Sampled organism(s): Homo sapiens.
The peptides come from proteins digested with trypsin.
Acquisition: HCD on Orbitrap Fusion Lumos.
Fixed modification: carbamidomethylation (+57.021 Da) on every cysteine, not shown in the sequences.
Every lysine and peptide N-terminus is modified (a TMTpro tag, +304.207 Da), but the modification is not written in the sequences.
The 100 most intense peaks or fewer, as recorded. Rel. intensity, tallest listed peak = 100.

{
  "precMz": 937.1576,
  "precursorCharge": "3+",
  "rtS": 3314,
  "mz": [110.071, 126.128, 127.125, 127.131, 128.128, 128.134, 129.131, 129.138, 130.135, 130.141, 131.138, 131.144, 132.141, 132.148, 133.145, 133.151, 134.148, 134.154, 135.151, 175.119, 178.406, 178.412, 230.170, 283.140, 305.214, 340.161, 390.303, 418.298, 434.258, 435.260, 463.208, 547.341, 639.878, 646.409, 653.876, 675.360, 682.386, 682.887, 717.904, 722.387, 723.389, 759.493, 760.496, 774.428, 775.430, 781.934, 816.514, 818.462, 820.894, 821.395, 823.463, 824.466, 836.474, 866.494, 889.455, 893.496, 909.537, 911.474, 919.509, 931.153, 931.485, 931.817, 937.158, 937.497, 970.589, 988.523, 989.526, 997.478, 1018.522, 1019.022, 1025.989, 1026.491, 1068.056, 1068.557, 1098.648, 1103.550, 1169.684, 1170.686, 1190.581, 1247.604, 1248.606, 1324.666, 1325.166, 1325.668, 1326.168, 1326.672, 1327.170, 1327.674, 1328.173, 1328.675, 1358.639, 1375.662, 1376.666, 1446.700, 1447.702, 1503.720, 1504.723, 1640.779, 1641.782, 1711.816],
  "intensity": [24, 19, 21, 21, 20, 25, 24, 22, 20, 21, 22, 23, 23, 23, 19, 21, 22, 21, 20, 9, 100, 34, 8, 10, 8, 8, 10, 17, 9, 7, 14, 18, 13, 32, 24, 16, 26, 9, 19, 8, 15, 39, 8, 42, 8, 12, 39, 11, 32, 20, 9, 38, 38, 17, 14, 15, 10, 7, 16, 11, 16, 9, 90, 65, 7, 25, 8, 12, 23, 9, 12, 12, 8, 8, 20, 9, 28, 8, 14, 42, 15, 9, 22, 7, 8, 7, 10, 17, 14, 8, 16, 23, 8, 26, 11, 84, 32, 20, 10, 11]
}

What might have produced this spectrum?
LEVLGPGQAHGAQGSDVDVLVCQR (confident, 99%)

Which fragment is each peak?
175.119,y1
463.208,y3
675.360,y5
774.428,y6
889.455,y7
988.523,y8
1103.550,y9
1190.581,y10
1247.604,y11
1375.662,y12
1446.700,y13
1503.720,y14
1640.779,y15
820.894,y15²⁺
1711.816,y16
997.478,y19²⁺
1025.989,y20²⁺
418.298,b1
547.341,b2
646.409,b3
759.493,b4
816.514,b5
970.589,b7
1098.648,b8
1169.684,b9
653.876,b10²⁺
682.386,b11²⁺
717.904,b12²⁺
781.934,b13²⁺
911.474,b16²⁺
1018.522,b18²⁺
1068.056,b19²⁺
1358.639,y12-NH3
390.303,a1
931.153,parent-H2O³⁺
937.158,parent³⁺
283.140,int PGQ
340.161,int GPGQ
110.071,imm H
305.214,cleaved tag
126.128,tag reporter
127.125,tag reporter
127.131,tag reporter
128.128,tag reporter
128.134,tag reporter
129.131,tag reporter
129.138,tag reporter
130.135,tag reporter
130.141,tag reporter
131.138,tag reporter
131.144,tag reporter
132.141,tag reporter
132.148,tag reporter
133.145,tag reporter
133.151,tag reporter
134.148,tag reporter
134.154,tag reporter
135.151,tag reporter
682.887,b11²⁺ isotope
760.496,b4 isotope
775.430,y6 isotope
821.395,y15²⁺ isotope
931.485,parent-H2O³⁺ isotope
931.817,parent-H2O³⁺ 2nd isotope
937.497,parent³⁺ isotope
989.526,y8 isotope
1019.022,b18²⁺ isotope
1026.491,y20²⁺ isotope
1068.557,b19²⁺ isotope
1170.686,b9 isotope
1248.606,y11 isotope
1376.666,y12 isotope
1447.702,y13 isotope
1504.723,y14 isotope
1641.782,y15 isotope